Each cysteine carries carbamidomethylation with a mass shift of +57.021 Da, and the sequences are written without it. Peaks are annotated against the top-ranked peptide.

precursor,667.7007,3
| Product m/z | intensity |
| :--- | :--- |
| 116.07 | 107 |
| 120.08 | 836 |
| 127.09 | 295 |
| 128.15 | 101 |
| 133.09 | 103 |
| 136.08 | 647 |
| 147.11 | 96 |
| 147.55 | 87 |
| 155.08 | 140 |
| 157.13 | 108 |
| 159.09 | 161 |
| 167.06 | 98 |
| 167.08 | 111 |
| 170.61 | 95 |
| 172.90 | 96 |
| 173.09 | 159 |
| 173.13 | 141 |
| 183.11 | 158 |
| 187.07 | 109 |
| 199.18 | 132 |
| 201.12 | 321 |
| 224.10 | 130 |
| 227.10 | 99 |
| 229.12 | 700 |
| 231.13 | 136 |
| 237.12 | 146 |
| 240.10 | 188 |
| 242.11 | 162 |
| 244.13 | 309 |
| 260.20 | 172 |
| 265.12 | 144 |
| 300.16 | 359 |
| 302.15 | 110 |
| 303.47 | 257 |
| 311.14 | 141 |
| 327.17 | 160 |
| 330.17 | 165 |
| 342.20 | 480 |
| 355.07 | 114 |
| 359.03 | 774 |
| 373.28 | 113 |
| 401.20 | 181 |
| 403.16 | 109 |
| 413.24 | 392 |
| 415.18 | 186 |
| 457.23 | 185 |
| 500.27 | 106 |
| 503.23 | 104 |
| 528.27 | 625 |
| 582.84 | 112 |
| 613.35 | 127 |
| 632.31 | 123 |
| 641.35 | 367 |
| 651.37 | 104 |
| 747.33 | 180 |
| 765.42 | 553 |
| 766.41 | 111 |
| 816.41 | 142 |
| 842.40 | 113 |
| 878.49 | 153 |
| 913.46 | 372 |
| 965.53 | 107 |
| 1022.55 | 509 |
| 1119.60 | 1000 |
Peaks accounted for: 147.11: y1 | 260.20: y2 | 373.28: y3 | 651.37: y5 | 765.42: y6 | 878.49: y7 | 965.53: y8 | 1022.55: y9 | 1119.60: y10 | 229.12: b2 | 342.20: b3 | 641.35: b6 | 201.12: a2 | 613.35: a6 | 224.10: PGS-H2O internal | 242.11: PGS internal | 300.16: IDA internal | 413.24: LIDA internal | 457.23: DLID internal | 136.08: imm Y
Suggested sequence: LDLIDAIQPGSINYDLLK
Posterior probability: 0.99
Modifications: none; Calculated monoisotopic mass: 2000.0830 Da; Cleavages seen: 12 of 17; Neutral mass: 2000.080 Da; Cleavage: one end was not made by the enzyme; Order not shown by the fragments: L1-D2, I4-A6, I7-Q8, Y14-D15

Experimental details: Sample species: Homo sapiens. Digestion enzyme: trypsin. Spectra were acquired on Q Exactive HF.